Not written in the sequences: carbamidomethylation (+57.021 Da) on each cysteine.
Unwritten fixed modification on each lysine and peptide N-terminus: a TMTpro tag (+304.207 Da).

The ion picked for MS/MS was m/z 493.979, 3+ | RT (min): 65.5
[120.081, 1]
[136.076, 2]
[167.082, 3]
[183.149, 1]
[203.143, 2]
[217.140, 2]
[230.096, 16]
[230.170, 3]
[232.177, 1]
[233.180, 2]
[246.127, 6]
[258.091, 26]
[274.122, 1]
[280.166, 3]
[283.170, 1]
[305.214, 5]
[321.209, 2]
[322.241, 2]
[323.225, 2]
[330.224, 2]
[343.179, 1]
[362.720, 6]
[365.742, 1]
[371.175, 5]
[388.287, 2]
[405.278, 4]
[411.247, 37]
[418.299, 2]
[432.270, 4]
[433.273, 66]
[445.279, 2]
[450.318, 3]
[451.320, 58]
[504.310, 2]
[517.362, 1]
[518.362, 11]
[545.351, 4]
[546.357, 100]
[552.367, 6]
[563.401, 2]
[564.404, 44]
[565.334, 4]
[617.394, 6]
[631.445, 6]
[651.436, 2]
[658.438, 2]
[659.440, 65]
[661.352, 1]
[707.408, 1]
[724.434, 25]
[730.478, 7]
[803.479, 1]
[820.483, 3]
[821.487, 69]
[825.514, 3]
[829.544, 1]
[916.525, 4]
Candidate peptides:
1. QILPCIK (99%)
Modified residues: only the fixed ones
Elemental formula: C55[13C]14H120N12[15N]4O16S
Calculated monoisotopic mass: 1478.9140 Da
Explained intensity: 86%
Cleavages seen: 6 of 6
From protein: Serine/threonine-protein phosphatase 2A 65 kDa regulatory subunit A alpha isoform (Ppp2r1a, Q76MZ3)
Species: Mus musculus
Neutral mass: 1478.915 Da
Residues the ladder does not order: none
Annotation:
ion	m/z
y(1)	451.32
y(2)	564.40
y(3)	724.43
y(3)^2	362.72
y(4)	821.49
y(4)^2	411.25
b(1)	433.27
b(2)	546.36
b(3)	659.44
b(5)	916.53
y(3)-NH3	707.41
y(4)-H2O	803.48
a(1)	405.28
a(2)	518.36
a(3)	631.45
internal PC-CO	230.10
internal CI-CO	246.13
internal PC	258.09
internal CI	274.12
internal LPC	371.18
cleaved tag	305.21

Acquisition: Organism(s): Mus musculus. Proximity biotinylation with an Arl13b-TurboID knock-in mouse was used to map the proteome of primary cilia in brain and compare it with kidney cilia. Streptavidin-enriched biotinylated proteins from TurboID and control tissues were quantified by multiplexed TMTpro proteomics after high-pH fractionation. Sample conditions: extract: streptavidin-enriched biotinylated proteins; fraction: fraction 10. Proteolytic enzyme: trypsin. Fragmentation = HCD.